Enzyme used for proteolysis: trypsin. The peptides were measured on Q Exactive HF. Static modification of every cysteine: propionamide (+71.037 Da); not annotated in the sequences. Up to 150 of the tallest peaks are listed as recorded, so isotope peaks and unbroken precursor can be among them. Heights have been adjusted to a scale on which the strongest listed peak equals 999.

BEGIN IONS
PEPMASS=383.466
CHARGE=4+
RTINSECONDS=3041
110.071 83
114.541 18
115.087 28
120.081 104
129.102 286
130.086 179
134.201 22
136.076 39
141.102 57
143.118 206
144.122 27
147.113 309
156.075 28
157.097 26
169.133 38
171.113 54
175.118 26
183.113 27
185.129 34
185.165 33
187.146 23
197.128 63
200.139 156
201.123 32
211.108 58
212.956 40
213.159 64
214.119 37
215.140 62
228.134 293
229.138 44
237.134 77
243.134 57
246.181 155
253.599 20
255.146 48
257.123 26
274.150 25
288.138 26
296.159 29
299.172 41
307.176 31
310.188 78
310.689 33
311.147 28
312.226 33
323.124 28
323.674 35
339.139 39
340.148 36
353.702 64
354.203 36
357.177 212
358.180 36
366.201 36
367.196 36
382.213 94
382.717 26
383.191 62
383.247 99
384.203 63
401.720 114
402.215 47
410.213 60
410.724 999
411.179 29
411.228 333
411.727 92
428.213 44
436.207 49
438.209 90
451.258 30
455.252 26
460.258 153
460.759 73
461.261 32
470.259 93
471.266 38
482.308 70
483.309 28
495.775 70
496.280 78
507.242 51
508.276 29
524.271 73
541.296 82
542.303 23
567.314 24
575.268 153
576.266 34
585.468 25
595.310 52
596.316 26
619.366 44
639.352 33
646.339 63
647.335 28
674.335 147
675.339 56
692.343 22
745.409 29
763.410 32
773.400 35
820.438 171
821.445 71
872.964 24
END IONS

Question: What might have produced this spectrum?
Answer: NLELAAVGGSHVHVK
Conf.: confident

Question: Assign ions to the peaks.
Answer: imm(H) = 110.071, y1-18 = 129.102, y1-17 = 130.086, internal AV-28 = 143.118, internal AV-28 iso1 = 144.122, y1 = 147.113, internal VG = 157.097, internal AV = 171.113, internal LA = 185.129, a2 = 200.139, b2-17 = 211.108, internal VGG = 214.119, internal LE-28 = 215.140, b2 = 228.134, b2 iso1 = 229.138, internal HV = 237.134, internal LE = 243.134, y2 = 246.181, y7(3+) = 255.146, y8(3+) = 274.150, internal AAVG = 299.172, y9(3+) = 307.176, y5(2+) = 310.188, y5(2+) iso1 = 310.689, internal GGSH = 339.139, b3-17 = 340.148, y6(2+) = 353.702, y6(2+) iso1 = 354.203, b3 = 357.177, b3 iso1 = 358.180, y8-18(2+) = 401.720, y8-17(2+) = 402.215, y8(2+) = 410.724, y8(2+) iso1 = 411.228, y8(2+) iso2 = 411.727, y9-18(2+) = 451.258, y9(2+) = 460.258, y9(2+) iso1 = 460.759, y9(2+) iso2 = 461.261, b4 = 470.259, b4 iso1 = 471.266, y4 = 482.308, y4 iso1 = 483.309, y10(2+) = 495.775, y10(2+) iso1 = 496.280, b5-17 = 524.271, b5 = 541.296, b5 iso1 = 542.303, b6-17 = 595.310, b6-17 iso1 = 596.316, y5 = 619.366, y7-18 = 745.409, y7 = 763.410, y8 = 820.438, y8 iso1 = 821.445

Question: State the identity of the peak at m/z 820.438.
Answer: Identity of m/z 820.438: y8 - the last 8 residues (GGSHVHVK), charge 1+.

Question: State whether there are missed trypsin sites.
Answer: No, none.

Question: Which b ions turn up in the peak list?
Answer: b2, b3, b4 and b5.

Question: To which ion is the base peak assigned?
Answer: m/z 410.724 is identified as y8(2+), representing the last 8 residues (GGSHVHVK), charge 2+.